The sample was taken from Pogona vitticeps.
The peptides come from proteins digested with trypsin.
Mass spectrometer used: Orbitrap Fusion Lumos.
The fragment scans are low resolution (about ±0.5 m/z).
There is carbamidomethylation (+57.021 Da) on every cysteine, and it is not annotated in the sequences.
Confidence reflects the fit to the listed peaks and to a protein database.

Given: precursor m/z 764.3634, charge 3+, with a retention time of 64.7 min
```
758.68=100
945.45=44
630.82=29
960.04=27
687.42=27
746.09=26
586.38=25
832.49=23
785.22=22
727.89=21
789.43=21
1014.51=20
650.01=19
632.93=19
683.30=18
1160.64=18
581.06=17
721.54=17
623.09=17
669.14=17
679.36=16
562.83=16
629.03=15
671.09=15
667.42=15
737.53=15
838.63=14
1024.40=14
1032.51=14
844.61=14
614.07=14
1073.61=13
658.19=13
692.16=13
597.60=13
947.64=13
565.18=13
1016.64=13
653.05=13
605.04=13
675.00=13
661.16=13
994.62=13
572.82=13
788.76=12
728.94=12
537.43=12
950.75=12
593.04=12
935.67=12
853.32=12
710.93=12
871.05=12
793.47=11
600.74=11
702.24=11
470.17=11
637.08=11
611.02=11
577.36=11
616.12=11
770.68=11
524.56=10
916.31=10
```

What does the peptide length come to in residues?
19 residues in total.

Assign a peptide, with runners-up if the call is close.
EDKDQVSDDVSKLMDYYLK
Match confidence: high

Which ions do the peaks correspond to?
* 581.06 = y(9)(2+)
* 586.38 = y(4)
* 758.68 = parent-H2O(3+)
* 832.49 = y(6)
* 838.63 = y(14)(2+)
* 853.32 = b(15)(2+)
* 945.45 = y(7)
* 960.04 = y(16)(2+)
* 1016.64 = b(17)(2+)
* 1032.51 = b(9)
* 1073.61 = y(8)
* 1160.64 = y(9)

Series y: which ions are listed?
y4, y6, y7, y8, y9, y14 and y16.